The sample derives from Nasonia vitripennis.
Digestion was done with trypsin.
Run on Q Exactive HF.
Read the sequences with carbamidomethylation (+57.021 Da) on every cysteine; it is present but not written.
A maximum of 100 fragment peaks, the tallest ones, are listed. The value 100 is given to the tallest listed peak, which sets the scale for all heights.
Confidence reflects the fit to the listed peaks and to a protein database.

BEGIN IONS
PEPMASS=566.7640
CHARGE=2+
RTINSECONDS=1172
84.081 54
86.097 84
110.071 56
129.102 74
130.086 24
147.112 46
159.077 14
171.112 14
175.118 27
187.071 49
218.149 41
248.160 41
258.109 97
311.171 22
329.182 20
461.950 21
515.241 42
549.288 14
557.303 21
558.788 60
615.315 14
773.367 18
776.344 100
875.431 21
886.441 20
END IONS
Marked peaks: {"y1 +K": 147.112, "y2 +A": 218.149, "y4 +CH": 515.241, "y6 +NF": 776.344, "b2 +AD": 187.071, "b3 +A": 258.109, "y1-H2O": 129.102, "y1-NH3": 130.086, "a2": 159.077, "internal AV": 171.112, "imm(K-NH3)": 84.081, "imm(H)": 110.071}
Peptide call: ADAVNFCHAK, 99%
Molecular formula: C48H73N15O15S
Error: +0.3 ppm
Explained intensity: 62%
Cleavages seen: 6 of 9
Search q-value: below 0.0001
From protein: Golgi apparatus protein 1 (A0A7M7H793)
Precursor neutral mass: 1131.513 Da
Stretches of unproven order: A1-D2, N5-F6, C7-H8